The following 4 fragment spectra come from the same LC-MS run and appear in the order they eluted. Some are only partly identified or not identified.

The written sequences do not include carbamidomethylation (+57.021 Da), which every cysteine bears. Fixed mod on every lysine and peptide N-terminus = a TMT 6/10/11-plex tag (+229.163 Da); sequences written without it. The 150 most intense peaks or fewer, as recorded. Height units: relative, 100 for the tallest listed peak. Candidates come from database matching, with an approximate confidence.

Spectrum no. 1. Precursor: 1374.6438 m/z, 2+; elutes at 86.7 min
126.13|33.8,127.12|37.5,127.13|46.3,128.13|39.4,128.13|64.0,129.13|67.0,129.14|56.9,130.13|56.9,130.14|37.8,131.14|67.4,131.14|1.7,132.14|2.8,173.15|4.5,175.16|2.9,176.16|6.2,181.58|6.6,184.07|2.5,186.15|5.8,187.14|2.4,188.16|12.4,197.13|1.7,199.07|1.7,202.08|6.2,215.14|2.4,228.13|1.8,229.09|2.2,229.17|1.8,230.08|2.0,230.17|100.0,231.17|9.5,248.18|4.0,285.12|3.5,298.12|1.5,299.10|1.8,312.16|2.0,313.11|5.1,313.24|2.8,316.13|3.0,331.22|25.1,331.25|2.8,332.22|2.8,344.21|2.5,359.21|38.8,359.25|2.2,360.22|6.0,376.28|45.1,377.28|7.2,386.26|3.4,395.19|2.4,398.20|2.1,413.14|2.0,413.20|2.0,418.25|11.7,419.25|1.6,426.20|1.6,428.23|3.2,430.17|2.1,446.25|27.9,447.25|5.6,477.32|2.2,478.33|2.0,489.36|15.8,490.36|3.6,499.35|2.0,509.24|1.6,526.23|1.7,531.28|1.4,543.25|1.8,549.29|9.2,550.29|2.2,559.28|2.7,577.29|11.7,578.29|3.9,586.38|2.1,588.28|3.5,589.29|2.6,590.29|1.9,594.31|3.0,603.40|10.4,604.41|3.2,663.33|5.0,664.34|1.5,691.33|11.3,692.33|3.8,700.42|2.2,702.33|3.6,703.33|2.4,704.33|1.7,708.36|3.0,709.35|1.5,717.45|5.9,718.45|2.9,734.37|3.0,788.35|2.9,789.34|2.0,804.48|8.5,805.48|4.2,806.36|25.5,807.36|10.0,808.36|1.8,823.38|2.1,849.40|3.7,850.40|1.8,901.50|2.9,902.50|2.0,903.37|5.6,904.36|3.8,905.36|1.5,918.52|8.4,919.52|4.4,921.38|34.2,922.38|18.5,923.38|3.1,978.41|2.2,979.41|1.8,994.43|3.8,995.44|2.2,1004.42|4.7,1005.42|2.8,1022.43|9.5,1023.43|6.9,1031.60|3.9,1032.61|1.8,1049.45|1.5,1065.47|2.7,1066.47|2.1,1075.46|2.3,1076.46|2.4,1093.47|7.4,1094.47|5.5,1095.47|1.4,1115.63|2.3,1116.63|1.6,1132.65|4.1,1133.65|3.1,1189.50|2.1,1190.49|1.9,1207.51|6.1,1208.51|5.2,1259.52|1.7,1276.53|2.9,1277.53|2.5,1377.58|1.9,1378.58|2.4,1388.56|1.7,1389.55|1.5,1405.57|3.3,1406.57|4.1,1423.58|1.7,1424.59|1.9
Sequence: ESMNDDTANS(+79.97)EITLNSNNIK (good)
Molecular formula: C103[13C]8H185N28[15N]2O46PS
Backbone bonds with an ion: 17 of 19
Source protein: START domain-containing protein (PF3D7_0911100, Q8I341)
Residues: 355-374
Species: Plasmodium falciparum
Measured neutral mass: 2747.273 Da
Peak assignments:
ion	m/z
reporter ion	126.13
reporter ion	127.12
reporter ion	127.13
reporter ion	128.13
reporter ion	128.13
reporter ion	129.13
reporter ion	129.14
reporter ion	130.13
reporter ion	130.14
reporter ion	131.14
reporter ion	131.14
reporter ion isotope	132.14
int NS-H2O	184.07
int IT-CO	187.14
int IT-H2O	197.13
int NS	202.08
int IT	215.14
int LN	228.13
int NN	229.09
int ND	230.08
cleaved tag	230.17
cleaved tag isotope	231.17
int NSN-H2O	298.12
int NSN	316.13
a1	331.22
a1 isotope	332.22
b1	359.21
y1-NH3	359.25
b1 isotope	360.22
y1	376.28
y1 isotope	377.28
a2	418.25
a2 isotope	419.25
b2-H2O	428.23
int NSNN	430.17
b2	446.25
b2 isotope	447.25
y2	489.36
y2 isotope	490.36
a3	549.29
a3 isotope	550.29
b3-H2O	559.28
b3	577.29
b3 isotope	578.29
y3-NH3	586.38
y3	603.40
y3 isotope	604.41
a4	663.33
a4 isotope	664.34
b4	691.33
b4 isotope	692.33
y4-NH3	700.42
y4	717.45
y4 isotope	718.45
b5-H2O	788.35
b5-NH3	789.34
y5	804.48
y5 isotope	805.48
b5	806.36
b5 isotope	807.36
b5 2nd isotope	808.36
y6-NH3	901.50
y6-NH3 isotope	902.50
b6-H2O	903.37
b6-NH3	904.36
b6-NH3 isotope	905.36
y6	918.52
y6 isotope	919.52
b6	921.38
b6 isotope	922.38
b6 2nd isotope	923.38
a7	994.43
a7 isotope	995.44
b7-H2O	1004.42
b7-H2O isotope	1005.42
b7	1022.43
b7 isotope	1023.43
y7	1031.60
y7 isotope	1032.61
a8	1065.47
a8 isotope	1066.47
b8-H2O	1075.46
b8-H2O isotope	1076.46
b8	1093.47
b8 isotope	1094.47
b8 2nd isotope	1095.47
y8-NH3	1115.63
y8-NH3 isotope	1116.63
y8	1132.65
y8 isotope	1133.65
b9-H2O	1189.50
b9	1207.51
b9 isotope	1208.51
b10-H3PO4	1276.53
b10-H3PO4 isotope	1277.53
b11-H3PO4	1405.57
b11-H3PO4 isotope	1406.57

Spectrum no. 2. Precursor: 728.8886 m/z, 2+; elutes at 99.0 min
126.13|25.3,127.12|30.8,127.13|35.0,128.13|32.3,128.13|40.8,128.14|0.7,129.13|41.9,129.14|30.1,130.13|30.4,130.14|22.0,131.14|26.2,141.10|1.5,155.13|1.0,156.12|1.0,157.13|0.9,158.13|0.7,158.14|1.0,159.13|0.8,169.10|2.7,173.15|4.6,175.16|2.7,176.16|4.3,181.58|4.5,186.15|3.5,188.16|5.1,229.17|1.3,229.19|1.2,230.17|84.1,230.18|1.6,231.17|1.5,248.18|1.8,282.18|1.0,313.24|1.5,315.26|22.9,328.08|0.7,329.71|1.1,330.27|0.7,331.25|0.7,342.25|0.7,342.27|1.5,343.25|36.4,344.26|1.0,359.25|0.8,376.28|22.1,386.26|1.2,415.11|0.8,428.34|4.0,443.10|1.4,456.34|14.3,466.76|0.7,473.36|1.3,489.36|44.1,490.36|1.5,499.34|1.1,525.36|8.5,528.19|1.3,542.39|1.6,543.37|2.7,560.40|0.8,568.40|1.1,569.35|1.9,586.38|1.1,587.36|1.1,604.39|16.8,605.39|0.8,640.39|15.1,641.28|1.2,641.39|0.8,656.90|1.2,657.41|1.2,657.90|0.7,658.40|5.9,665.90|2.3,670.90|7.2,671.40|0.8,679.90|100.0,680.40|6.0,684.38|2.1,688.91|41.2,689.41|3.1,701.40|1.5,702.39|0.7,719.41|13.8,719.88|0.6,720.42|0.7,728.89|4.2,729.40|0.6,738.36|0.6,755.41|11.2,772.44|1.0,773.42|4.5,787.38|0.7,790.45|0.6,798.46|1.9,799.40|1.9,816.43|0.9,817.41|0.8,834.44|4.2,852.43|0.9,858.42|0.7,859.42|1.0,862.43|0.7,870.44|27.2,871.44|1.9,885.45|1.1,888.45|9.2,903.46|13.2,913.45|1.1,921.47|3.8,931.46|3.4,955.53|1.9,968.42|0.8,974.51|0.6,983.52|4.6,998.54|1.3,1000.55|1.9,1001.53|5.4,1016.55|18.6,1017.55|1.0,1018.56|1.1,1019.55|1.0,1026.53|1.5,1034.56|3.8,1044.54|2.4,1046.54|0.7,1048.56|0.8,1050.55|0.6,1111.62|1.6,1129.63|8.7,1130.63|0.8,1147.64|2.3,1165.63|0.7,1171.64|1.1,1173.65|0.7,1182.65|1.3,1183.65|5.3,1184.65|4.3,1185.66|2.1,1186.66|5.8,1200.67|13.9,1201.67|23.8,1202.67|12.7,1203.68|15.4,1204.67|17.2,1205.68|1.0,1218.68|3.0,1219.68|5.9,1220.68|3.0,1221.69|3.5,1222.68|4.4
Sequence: LLS(+79.97)DDDLK (firm)
Molecular formula: C55[13C]8H108N11[15N]2O23P
Backbone bonds with an ion: 7 of 7
Source protein: Cation transporting P-ATPase (PF3D7_0504000, Q8I461)
Residues: 1014-1021
Species: Plasmodium falciparum
Measured neutral mass: 1455.763 Da
Peak assignments:
ion	m/z
reporter ion	126.13
reporter ion	127.12
reporter ion	127.13
reporter ion	128.13
reporter ion	128.13
reporter ion	128.14
reporter ion	129.13
reporter ion	129.14
reporter ion	130.13
reporter ion	130.14
reporter ion	131.14
cleaved tag	230.17
cleaved tag isotope	231.17
a1	315.26
b1	343.25
b1 isotope	344.26
y1-NH3	359.25
y1	376.28
a2	428.34
b2	456.34
y2	489.36
y2 isotope	490.36
b3-H3PO4	525.36
y3-H2O	586.38
y3-NH3	587.36
y3	604.39
y3 isotope	605.39
b4-H3PO4	640.39
b4-H3PO4 isotope	641.39
precursor-H3PO4²⁺	679.90
precursor-H3PO4²⁺ isotope	680.40
y4-H2O	701.40
y4-NH3	702.39
y4	719.41
precursor-H2O²⁺	719.88
y4 isotope	720.42
precursor²⁺	728.89
precursor²⁺ isotope	729.40
b4	738.36
b5-H3PO4	755.41
y5-H2O	816.43
y5-NH3	817.41
y5	834.44
b6-H3PO4	870.44
b6-H3PO4 isotope	871.44
y6-H3PO4	903.46
b6	968.42
b7-H3PO4	983.52
y7-H3PO4	1016.55
y7-H3PO4 isotope	1017.55

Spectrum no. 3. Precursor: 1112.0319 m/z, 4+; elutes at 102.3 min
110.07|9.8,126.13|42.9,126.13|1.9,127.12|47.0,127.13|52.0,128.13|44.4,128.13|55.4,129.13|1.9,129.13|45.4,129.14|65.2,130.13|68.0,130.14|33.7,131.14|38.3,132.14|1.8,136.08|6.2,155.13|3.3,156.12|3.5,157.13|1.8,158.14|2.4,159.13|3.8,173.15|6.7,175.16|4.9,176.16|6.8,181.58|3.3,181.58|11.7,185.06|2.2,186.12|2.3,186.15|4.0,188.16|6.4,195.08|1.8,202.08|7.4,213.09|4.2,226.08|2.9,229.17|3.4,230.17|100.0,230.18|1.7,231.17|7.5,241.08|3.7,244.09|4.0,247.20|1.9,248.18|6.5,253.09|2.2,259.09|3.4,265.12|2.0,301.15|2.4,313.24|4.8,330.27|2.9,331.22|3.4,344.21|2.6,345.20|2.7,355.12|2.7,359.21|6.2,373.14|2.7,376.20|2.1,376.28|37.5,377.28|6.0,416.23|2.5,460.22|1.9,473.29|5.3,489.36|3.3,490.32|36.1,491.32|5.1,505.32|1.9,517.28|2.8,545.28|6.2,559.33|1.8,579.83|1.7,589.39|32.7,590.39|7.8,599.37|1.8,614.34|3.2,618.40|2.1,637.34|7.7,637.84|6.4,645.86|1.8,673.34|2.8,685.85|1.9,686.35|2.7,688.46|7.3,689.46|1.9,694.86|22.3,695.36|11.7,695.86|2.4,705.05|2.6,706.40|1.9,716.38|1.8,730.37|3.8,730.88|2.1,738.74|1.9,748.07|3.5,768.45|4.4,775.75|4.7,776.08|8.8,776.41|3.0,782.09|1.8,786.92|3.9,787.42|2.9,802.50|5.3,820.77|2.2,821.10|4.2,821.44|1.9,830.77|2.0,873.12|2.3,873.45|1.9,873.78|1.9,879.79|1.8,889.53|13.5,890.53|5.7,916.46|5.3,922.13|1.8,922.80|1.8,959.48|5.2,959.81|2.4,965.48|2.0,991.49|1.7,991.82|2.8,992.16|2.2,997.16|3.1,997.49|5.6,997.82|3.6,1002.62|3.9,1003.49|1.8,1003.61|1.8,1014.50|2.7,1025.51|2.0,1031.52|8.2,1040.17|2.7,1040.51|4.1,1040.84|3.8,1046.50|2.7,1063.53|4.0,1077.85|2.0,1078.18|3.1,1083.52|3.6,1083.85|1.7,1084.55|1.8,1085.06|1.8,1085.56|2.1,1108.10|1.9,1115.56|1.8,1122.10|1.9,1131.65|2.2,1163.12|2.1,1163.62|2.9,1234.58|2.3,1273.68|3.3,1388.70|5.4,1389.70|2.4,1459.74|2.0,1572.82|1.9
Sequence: EGEQQKDDAIKS(+79.97)NET(+79.97)YEEENEEISNVVNK (tentative); EGEQQKDDAIKS(+79.97)NETY(+79.97)EEENEEISNVVNK (speculative); EGEQQKDDAIKSNET(+79.97)Y(+79.97)EEENEEISNVVNK (speculative)
Source protein: Uncharacterized protein (PF3D7_1031800, Q8IJ87)
Residues: 15-43
Species: Plasmodium falciparum
Measured neutral mass: 4444.098 Da
Peak assignments (first sequence):
ion	m/z
reporter ion	126.13
reporter ion	126.13
reporter ion	127.12
reporter ion	127.13
reporter ion	128.13
reporter ion	128.13
reporter ion	129.13
reporter ion	129.13
reporter ion	129.14
reporter ion	130.13
reporter ion	130.14
reporter ion	131.14
reporter ion isotope	132.14
imm(Y)	136.08
cleaved tag	230.17
cleaved tag isotope	231.17
int SNV	301.15
a1	331.22
int EEN-H2O	355.12
b1	359.21
int EEN	373.14
y1	376.28
y1 isotope	377.28
b2	416.23
y2-NH3	473.29
y2	490.32
y2 isotope	491.32
a3	517.28
b3	545.28
b6²⁺	579.83
y3	589.39
y3 isotope	590.39
b7²⁺	637.34
b7²⁺ isotope	637.84
b4	673.34
b8-H2O²⁺	685.85
b8-H2O²⁺ isotope	686.35
y4	688.46
y4 isotope	689.46
b8²⁺	694.86
b8²⁺ isotope	695.36
b8²⁺ 2nd isotope	695.86
int QKDD	716.38
b9²⁺	730.37
b9²⁺ isotope	730.88
b10²⁺	786.92
b10²⁺ isotope	787.42
y5	802.50
y6	889.53
y6 isotope	890.53
y7	1002.62
y7 isotope	1003.61
y8	1131.65
b7	1273.68
b8	1388.70
b8 isotope	1389.70
b9	1459.74
b10	1572.82

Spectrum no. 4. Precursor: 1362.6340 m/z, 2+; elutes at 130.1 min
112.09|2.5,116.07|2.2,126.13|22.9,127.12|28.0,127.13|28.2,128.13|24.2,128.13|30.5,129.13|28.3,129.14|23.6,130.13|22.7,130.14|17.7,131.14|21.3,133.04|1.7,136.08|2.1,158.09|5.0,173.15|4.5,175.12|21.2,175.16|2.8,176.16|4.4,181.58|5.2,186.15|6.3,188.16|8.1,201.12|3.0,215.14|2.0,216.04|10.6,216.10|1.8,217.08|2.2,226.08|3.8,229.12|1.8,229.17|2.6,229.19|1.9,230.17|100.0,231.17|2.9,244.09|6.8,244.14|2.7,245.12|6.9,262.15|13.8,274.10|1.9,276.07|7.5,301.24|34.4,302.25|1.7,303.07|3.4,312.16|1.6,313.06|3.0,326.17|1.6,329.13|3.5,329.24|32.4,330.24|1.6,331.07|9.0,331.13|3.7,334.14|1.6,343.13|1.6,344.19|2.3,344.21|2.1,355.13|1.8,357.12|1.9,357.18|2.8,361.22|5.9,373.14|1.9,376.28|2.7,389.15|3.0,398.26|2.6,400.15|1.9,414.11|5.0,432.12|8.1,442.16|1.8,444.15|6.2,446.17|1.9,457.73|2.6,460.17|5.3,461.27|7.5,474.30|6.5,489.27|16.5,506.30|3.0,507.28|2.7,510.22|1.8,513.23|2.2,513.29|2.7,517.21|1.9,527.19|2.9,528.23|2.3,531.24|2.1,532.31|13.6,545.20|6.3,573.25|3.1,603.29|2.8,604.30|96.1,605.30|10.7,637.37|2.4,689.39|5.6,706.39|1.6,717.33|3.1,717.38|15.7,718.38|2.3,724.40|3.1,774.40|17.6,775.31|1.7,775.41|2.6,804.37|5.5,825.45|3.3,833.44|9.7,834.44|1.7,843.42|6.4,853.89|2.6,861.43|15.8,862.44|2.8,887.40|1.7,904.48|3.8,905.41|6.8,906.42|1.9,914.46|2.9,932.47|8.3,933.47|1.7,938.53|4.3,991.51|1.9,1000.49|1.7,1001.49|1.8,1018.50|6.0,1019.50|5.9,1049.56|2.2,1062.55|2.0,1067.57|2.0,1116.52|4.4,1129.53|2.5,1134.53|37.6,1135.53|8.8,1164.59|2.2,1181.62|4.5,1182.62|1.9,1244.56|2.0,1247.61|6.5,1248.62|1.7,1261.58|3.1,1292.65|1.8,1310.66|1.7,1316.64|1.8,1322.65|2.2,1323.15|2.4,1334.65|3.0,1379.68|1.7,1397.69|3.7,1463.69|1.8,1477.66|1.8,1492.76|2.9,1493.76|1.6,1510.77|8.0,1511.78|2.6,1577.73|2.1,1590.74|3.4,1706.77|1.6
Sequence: VCDLGSASDISENEIT(+79.97)SYLVSR (speculative); VCDLGSASDISENEITS(+79.97)YLVSR (speculative); VCDLGSASDIS(+79.97)ENEITSYLVSR (speculative); VCDLGSASDISENEITSY(+79.97)LVSR (speculative)
Source protein: non-specific serine/threonine protein kinase (PF3D7_1114700, Q8IIL5)
Residues: 509-530
Species: Plasmodium falciparum
Measured neutral mass: 2723.253 Da
Peak assignments (first sequence):
ion	m/z
imm(R-NH3)	112.09
reporter ion	126.13
reporter ion	127.12
reporter ion	127.13
reporter ion	128.13
reporter ion	128.13
reporter ion	129.13
reporter ion	129.14
reporter ion	130.13
reporter ion	130.14
reporter ion	131.14
imm(C(cam))	133.04
imm(Y)	136.08
y1-NH3	158.09
y1	175.12
int IS	201.12
int GSA	216.10
int SE	217.08
int EN-H2O	226.08
int DL	229.12
cleaved tag	230.17
cleaved tag isotope	231.17
int EN	244.09
y2-H2O	244.14
y2-NH3	245.12
y2	262.15
int ASD	274.10
int CD	276.07
a1	301.24
a1 isotope	302.25
b1	329.24
b1 isotope	330.24
int SEN	331.13
y3-NH3	344.19
int ENE-H2O	355.13
int NEI	357.18
y3	361.22
int ENE	373.14
int CDL	389.15
int T(+79.97)SY-H2O	414.11
int T(+79.97)SY	432.12
int CDLG	446.17
int SENE	460.17
a2	461.27
y4	474.30
b2	489.27
int IT(+79.97)SY	545.20
b3	604.30
b3 isotope	605.30
y5	637.37
a4	689.39
y6-H2O	706.39
b4	717.38
b4 isotope	718.38
y6	724.40
b5	774.40
b5 isotope	775.41
a6	833.44
a6 isotope	834.44
b6-H2O	843.42
b6	861.43
b6 isotope	862.44
y7-H2O	887.40
a7	904.48
y7	905.41
y7 isotope	906.42
b7-H2O	914.46
b7	932.47
b7 isotope	933.47
y8-H2O	1000.49
b8-H2O	1001.49
y8	1018.50
y8 isotope	1019.50
y9-H3PO4	1049.56
b9-H2O	1116.52
y9-H2O	1129.53
b9	1134.53
b9 isotope	1135.53
y10-NH3	1244.56
b10	1247.61
b10 isotope	1248.62
y10	1261.58
y11-H3PO4	1292.65
b11-H2O	1316.64
b11	1334.65
y12-H3PO4	1379.68
b12	1463.69
y12	1477.66
y13-H3PO4	1492.76
y13-H3PO4 isotope	1493.76
b13	1577.73
y13	1590.74
b14	1706.77

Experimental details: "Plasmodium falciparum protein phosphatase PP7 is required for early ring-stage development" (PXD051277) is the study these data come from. The material is from Plasmodium falciparum 3D7. The study examines the role of the calcium-dependent phosphatase PP7 in asexual blood-stage Plasmodium falciparum using a rapamycin-inducible DiCre gene disruption line. Schizonts from vehicle (DMSO) and rapamycin-treated PP7-HA:loxP parasites (five replicates each) were pooled into one TMT10plex set for phosphoproteomics, so each run mixes both conditions. Saponin-lysed schizont pellets, urea lysis, LysC/trypsin digestion, TMT10plex labelling and pooling, SMOAC (TiO2 then Fe-NTA) phosphopeptide enrichment, basic reversed-phase fractionation; Orbitrap Eclipse with HCD MS2 or SPS-MS3 acquisition. Sample conditions: strain: 3D7 DiCre PP7-HA:loxP; material: schizonts (saponin-lysed parasite pellet); medium: RPMI 1640 with Albumax II in human erythrocytes; extract: SMOAC phosphopeptide enrichment, basic reversed-phase fractionation; tmt channels: vehicle (DMSO) vs rapamycin-induced PP7 disruption, 5 each; fraction: fraction 4. Proteolytic enzyme: trypsin. Mass spectrometer Orbitrap Eclipse, fragmentation HCD.